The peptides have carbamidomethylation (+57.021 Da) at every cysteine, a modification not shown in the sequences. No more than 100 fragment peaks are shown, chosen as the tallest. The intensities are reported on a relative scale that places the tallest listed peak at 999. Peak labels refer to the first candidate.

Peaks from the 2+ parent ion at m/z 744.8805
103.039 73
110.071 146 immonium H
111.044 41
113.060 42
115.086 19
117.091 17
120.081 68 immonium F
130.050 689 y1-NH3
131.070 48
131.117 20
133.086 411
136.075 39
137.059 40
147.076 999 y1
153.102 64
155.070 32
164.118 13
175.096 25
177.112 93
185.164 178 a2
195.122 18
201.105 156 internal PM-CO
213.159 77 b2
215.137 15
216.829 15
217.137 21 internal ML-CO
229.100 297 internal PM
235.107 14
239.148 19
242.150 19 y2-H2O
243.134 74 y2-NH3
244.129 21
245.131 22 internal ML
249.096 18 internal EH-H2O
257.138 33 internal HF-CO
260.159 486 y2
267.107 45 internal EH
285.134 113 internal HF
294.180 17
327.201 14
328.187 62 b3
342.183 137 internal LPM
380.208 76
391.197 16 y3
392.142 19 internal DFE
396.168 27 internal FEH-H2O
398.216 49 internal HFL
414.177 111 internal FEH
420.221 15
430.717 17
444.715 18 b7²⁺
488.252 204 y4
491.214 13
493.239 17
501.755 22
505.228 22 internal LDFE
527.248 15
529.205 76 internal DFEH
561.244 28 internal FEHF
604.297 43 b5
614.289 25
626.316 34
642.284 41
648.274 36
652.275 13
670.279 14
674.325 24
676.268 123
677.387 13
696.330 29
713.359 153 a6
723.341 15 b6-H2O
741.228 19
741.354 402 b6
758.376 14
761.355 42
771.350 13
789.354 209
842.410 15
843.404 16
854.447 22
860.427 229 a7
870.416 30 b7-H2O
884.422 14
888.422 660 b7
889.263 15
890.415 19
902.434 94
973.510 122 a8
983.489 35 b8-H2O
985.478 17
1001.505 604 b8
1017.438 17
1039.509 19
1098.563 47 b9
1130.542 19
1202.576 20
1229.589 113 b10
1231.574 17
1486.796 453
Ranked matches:
1. VLDFEHFLPMLQ - almost certain
Theoretical neutral mass: 1487.7483 Da
Explained intensity: 71%
Bond coverage: 9 of 11
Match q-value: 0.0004
Residues whose order the peaks leave open: V1-L2, F4-E5

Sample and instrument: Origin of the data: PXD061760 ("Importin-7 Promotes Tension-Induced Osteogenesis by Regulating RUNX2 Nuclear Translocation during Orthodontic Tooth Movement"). The sample was prepared from Rattus norvegicus. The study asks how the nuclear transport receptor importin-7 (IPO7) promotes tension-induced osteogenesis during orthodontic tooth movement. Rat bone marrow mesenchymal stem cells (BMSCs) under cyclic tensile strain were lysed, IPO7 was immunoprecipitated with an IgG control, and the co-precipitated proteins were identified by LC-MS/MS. The sample: material: bone marrow mesenchymal stem cells (lysate); pull-down: IgG control; extract: immunoprecipitate. Proteins were digested with trypsin. Run on Q Exactive. These are deconvoluted peaks, so an ion of higher charge, the precursor included, can appear at its 1+ m/z.